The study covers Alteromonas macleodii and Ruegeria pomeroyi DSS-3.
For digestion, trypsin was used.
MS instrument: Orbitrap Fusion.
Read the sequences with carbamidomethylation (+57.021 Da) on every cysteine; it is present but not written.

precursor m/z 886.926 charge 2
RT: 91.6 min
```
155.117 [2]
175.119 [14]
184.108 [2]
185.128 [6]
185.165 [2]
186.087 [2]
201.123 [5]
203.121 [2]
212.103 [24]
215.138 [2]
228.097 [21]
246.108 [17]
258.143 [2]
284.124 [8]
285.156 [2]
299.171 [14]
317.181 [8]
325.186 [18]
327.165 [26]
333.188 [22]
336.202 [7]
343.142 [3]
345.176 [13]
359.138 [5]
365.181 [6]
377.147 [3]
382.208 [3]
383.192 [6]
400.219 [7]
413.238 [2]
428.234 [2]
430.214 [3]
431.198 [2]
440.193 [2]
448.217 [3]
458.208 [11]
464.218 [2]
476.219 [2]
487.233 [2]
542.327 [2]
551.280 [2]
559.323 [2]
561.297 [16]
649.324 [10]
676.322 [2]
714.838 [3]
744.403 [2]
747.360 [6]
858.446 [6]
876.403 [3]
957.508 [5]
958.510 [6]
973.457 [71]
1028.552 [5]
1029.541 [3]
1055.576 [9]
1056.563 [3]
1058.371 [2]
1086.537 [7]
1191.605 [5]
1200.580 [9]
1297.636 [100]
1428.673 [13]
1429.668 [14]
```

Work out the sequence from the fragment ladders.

In neutral form, the 2+ precursor at m/z 886.926 has a mass of 1771.837 Da.

y series, read from the C-terminus, starting from water plus a proton (19.018):
y1 175.119: +156.101 = R
y3 333.188: +158.069 = possibly A + S, or G + T (order not shown)
y4 448.217: +115.029 = D
y5 561.297: +113.080 = L/I
y6 676.322: +115.025 = D
y7 747.360: +71.038 = A
y8 876.403: +129.043 = E
y9 973.457: +97.054 = P
y10 1086.537: +113.080 = L/I
y11 1200.580: +114.043 = N
y12 1297.636: +97.056 = P
y13 1428.673: +131.037 = M
Last y ion to MH+: 344.17 = an unread stretch

The b-ion series, read from the N-terminus, with a start of 1.007 (one proton):
b? 246.108: +245.101 = possibly M + N (order not shown)
b? 345.176: +99.068 = V
b? 476.219: +131.043 = M

Sequence with mass gaps: (245.101 Da)VMPNLPEADLD(158.069 Da)R. Leu and Ile weigh the same, so both are written L.

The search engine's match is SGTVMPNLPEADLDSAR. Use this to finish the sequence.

The gap of 245.101 is SGT, calculated 245.101.
The gap of 158.069 is SA, calculated 158.069.
Its calculated mass is 1771.841 Da, and the precursor gives 1771.837.

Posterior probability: 0.99
Peaks accounted for: 175.12 y1, 184.11 internal-PN-CO, 201.12 internal-TV, 212.10 internal-PN, 228.10 b3-H2O, 246.11 b3, 258.14 internal-GTV, 317.18 a4, 325.19 internal-PNL, 327.17 b4-H2O, 333.19 y3, 343.14 internal-MPN, 345.18 b4, 448.22 y4, 458.21 b5-H2O, 476.22 b5, 487.23 y9^2, 551.28 internal-PNLPE, 561.30 y5, 649.32 y12^2, 676.32 y6, 714.84 y13^2, 747.36 y7, 876.40 y8, 973.46 y9, 1086.54 y10, 1200.58 y11, 1297.64 y12, 1428.67 y13, 1429.67 y13 iso1